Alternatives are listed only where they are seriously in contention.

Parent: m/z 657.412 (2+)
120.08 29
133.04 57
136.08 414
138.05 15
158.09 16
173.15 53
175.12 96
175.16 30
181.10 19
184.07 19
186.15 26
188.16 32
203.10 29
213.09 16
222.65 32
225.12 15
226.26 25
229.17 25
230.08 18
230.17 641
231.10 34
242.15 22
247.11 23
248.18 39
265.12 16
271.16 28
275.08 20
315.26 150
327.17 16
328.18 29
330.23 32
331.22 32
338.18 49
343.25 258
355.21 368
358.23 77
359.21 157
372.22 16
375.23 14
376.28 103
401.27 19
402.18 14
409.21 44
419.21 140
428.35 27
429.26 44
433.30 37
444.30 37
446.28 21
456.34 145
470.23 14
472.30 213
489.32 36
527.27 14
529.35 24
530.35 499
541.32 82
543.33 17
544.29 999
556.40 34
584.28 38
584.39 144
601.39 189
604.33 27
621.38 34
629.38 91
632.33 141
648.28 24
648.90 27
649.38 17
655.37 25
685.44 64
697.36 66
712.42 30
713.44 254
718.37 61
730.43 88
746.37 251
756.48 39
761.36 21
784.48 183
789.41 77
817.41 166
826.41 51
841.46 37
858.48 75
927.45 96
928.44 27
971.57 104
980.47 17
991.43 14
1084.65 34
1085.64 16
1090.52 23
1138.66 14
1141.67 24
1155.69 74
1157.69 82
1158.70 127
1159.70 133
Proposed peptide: (+229.16)-LLQEAPGK(+229.16) 99%
PTMs: a TMT 6/10/11-plex tag on the N-terminus and a TMT 6/10/11-plex tag on K8
Chemical formula: C54[13C]8H106N12[15N]2O16
Calculated mass: 1312.8120 Da
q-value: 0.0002
Protein's organism: Homo sapiens
Neutral mass: 1312.809 Da
Peak assignments: 230.17 -> cleaved tag, 530.35 -> y3, 343.25 -> b1, 713.44 -> b4, 601.39 -> y4, 784.48 -> b5, 315.26 -> a1, 456.34 -> b2, 584.39 -> b3, 971.57 -> y7, 376.28 -> y1, 730.43 -> y5, 858.48 -> y6, 685.44 -> a4, 756.48 -> a5, 433.30 -> y2, 841.46 -> y6-NH3, 556.40 -> a3, 712.42 -> y5-H2O, 648.90 -> precursor-NH3 2+, 428.35 -> a2

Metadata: Derived from Homo sapiens. Recorded for this sample: strain: SaOS-2; material: osteosarcoma cells; tmt mix: MST4 overexpression and empty vector control, three replicates each. Digest: trypsin. Spectra were recorded on Orbitrap Fusion using HCD fragmentation.